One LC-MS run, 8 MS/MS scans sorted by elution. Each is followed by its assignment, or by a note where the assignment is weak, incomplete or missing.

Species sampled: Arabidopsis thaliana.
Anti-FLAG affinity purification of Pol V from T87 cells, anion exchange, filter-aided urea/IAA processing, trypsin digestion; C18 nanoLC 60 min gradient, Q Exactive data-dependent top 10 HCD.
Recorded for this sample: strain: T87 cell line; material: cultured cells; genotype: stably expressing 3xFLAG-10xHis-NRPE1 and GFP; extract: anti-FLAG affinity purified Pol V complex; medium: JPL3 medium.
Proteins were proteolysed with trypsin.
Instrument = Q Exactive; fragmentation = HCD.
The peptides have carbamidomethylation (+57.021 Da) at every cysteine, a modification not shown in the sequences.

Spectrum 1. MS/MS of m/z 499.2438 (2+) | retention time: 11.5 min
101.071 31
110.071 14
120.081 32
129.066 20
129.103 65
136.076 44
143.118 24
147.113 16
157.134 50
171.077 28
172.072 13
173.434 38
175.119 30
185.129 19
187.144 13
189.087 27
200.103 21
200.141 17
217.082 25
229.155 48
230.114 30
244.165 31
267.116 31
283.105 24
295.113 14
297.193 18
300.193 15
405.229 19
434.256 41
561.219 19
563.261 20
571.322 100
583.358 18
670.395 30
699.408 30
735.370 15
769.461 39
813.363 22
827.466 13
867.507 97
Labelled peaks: 147.113 -> y1; 563.261 -> y5; 813.363 -> y7; 185.129 -> b2; 129.103 -> y1-H2O; 157.134 -> a2; 244.165 -> a3; 136.076 -> Imm-Y
Call: ALSYGMNNK (low, 40%)

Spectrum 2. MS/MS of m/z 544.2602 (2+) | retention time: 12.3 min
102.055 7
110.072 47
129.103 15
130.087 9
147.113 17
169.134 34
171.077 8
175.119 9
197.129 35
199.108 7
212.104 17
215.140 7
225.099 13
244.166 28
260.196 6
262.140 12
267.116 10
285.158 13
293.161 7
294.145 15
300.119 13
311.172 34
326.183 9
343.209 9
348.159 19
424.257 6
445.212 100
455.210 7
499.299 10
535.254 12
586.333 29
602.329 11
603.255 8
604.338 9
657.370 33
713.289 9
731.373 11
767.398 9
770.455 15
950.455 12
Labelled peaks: 147.113 -> y1; 262.140 -> y2; 950.455 -> y8; 225.099 -> b2; 455.210 -> b4; 713.289 -> b6; 129.103 -> y1-H2O; 130.087 -> y1-NH3; 535.254 -> prec-H2O 2+; 102.055 -> Imm-E; 110.072 -> Imm-H
Call: HSMVEELDK (fairly high, 95%)

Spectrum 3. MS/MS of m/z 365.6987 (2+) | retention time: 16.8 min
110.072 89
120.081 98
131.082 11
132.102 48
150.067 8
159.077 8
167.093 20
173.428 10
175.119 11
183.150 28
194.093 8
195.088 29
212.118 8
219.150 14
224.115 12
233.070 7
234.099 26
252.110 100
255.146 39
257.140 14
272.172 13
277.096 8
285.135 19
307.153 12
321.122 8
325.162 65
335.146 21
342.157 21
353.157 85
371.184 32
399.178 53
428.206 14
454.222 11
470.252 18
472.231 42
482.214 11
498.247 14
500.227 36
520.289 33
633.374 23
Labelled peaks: 132.102 -> y1; 159.077 -> b2; 353.157 -> b4; 500.227 -> b5; 335.146 -> b4-H2O; 482.214 -> b5-H2O; 131.082 -> a2; 325.162 -> a4; 472.231 -> a5; 252.110 -> int(GGH); 342.157 -> int(GHF); 399.178 -> int(GGHF); 110.072 -> Imm-H; 120.081 -> Imm-F
Call: TGGHFVI (fairly high, 90%)

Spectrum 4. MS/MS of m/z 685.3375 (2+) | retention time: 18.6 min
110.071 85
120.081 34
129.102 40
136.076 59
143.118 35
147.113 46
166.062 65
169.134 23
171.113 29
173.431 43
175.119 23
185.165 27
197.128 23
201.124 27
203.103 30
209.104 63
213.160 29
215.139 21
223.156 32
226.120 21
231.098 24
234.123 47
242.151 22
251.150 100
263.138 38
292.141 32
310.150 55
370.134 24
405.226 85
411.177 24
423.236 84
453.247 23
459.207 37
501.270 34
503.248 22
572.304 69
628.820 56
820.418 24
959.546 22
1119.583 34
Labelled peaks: 147.113 -> y1; 572.304 -> y5; 820.418 -> y7; 171.113 -> b2; 129.102 -> y1-H2O; 143.118 -> a2; 120.081 -> Imm-F; 136.076 -> Imm-Y
Call: VATDYTFPQAEK (medium, 75%)

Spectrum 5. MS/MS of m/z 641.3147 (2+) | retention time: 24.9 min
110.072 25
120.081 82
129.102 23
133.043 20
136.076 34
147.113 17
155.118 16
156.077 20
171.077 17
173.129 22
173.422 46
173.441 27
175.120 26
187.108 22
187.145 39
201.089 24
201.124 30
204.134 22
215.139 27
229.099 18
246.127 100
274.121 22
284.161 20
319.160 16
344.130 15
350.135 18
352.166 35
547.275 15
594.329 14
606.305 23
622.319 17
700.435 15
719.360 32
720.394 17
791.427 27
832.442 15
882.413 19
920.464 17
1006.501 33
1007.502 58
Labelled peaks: -
Call: no reliable match

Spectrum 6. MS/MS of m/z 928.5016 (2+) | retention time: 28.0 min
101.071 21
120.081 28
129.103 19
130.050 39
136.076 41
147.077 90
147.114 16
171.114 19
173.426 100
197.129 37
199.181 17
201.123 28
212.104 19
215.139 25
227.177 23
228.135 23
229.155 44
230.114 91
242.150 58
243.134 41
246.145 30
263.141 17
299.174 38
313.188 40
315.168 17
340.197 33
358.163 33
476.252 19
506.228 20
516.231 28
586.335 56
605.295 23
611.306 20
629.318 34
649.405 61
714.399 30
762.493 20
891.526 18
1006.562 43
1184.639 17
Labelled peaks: 147.077 -> y1; 246.145 -> y2; 242.150 -> b3; 313.188 -> b4; 476.252 -> b5; 605.295 -> b6; 130.050 -> y1-NH3; 228.135 -> y2-H2O; 340.197 -> int(PNK); 358.163 -> int(IED); 649.405 -> int(PNKPLV); 101.071 -> Imm-Q; 136.076 -> Imm-Y
Call: AAVAYEPNKPLVIEDVQ (medium, 75%)

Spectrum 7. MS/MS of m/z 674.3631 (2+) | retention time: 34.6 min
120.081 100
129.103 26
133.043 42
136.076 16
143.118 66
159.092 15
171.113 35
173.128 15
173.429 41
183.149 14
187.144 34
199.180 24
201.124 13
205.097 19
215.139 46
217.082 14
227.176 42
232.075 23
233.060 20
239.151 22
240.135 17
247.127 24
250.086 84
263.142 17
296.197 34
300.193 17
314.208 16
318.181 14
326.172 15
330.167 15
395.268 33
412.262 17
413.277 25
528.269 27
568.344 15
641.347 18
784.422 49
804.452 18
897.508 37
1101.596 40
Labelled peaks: 247.127 -> y2; 568.344 -> b5; 784.422 -> b7; 897.508 -> b8; 1101.596 -> b10; 239.151 -> b2-H2O; 240.135 -> b2-NH3; 318.181 -> int(IFG); 330.167 -> int(ISE); 528.269 -> int(PTISE); 120.081 -> Imm-F
Call: KQPTISEIFGID (medium, 80%)

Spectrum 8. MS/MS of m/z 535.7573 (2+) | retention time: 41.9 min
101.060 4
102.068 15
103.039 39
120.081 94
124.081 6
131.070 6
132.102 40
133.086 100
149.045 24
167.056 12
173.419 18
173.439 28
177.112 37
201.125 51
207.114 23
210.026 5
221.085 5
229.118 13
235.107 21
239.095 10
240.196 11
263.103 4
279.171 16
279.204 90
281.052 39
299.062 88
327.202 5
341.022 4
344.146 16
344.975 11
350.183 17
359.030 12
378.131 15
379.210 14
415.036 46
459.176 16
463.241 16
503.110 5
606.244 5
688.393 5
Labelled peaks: 132.102 -> y1; 279.171 -> y2; 229.118 -> b2; 344.146 -> b3; 459.176 -> b4; 606.244 -> b5; 201.125 -> a2; 378.131 -> int(DDF); 120.081 -> Imm-F
Call: DLDDFVSFI (fairly high, 85%)